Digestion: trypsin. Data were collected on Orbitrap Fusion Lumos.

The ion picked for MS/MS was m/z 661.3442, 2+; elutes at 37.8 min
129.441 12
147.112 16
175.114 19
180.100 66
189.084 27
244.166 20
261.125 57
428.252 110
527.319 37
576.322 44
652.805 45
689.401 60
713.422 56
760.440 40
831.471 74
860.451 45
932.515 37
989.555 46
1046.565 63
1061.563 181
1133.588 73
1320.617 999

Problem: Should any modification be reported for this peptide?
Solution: Yes, specifically oxidation on M2.

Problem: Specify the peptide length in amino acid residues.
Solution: The peptide has 12 residues.

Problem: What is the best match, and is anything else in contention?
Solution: IM(ox)NSFSVVPSPK, firm

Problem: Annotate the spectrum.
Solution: y1 = 147.112, y2 = 244.166, y4 = 428.252, y5 = 527.319, y7 = 713.422, y10 = 1061.563, b2 = 261.125

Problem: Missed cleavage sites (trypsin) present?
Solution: None were missed.

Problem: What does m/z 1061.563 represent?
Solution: The peak at m/z 1061.563 comes from y10, that is, the last 10 residues (NSFSVVPSPK), charge 1+.